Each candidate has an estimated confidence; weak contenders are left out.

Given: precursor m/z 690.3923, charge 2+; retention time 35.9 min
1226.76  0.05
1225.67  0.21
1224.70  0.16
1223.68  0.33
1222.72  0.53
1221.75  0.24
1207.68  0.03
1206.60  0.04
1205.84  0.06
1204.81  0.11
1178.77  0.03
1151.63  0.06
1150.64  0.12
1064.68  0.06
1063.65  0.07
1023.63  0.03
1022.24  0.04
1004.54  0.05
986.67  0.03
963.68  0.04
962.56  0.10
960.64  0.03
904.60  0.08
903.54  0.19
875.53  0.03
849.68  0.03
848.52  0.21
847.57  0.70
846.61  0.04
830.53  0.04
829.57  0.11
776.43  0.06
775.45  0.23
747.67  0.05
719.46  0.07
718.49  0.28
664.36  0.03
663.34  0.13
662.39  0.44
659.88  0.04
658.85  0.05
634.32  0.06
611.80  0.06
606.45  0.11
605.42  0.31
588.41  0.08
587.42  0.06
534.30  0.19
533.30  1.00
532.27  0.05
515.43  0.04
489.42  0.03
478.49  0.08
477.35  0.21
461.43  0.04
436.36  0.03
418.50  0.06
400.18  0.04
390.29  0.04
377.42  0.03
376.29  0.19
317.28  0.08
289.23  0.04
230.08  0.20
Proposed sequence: [TMT6plex]-STDEIQTK[TMT6plex]
Certainty: very high, 99%
Molecular formula: C53[13C]8H104N12[15N]2O21
Precursor mass error: -0.7 ppm
Explained intensity: 66%
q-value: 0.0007
Organism: Pelagomonas calceolata
Order not shown by the fragments: none
Annotated peaks: a_1 = 289.23 | b_1 = 317.28 | y_1 = 376.29 | y_1 13C = 377.42 | a_2 = 390.29 | b_2-H2O = 400.18 | y_2 = 477.35 | y_2 13C = 478.49 | b_3-H2O = 515.43 | b_3 = 533.30 | b_3 13C = 534.30 | y_3-H2O = 587.42 | y_3-NH3 = 588.41 | y_3 = 605.42 | y_3 13C = 606.45 | a_4 = 634.32 | b_4 = 662.39 | b_4 13C = 663.34 | y_4 = 718.49 | y_4 13C = 719.46 | b_5 = 775.45 | b_5 13C = 776.43 | y_5-H2O = 829.57 | y_5 = 847.57 | y_5 13C = 848.52 | a_6 = 875.53 | b_6 = 903.54 | b_6 13C = 904.60 | y_6 = 962.56 | y_6 13C = 963.68 | b_7-H2O = 986.67 | b_7 = 1004.54 | y_7 = 1063.65 | y_7 13C = 1064.68

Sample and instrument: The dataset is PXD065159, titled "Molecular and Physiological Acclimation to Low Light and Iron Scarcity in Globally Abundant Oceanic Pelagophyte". The material is from Pelagomonas calceolata. Cell pellets lysed, proteins reduced, alkylated, trypsin digested, C18 desalted, TMT10plex labelled with pooled reference channels, five sets fractionated by high-pH C18 and analysed on an LTQ Orbitrap Velos. Sample conditions: strain: CCMP1756; material: cells; medium: Aquil synthetic seawater; mixed conditions: iron replete, deplete and resupply at high and low light, day and night, plus pooled reference; fraction: 3. Digestion of the proteins employed trypsin. Fragmentation: CID; instrument: LTQ Orbitrap Velos. Fragments were measured at unit resolution, so match them within 0.5 m/z.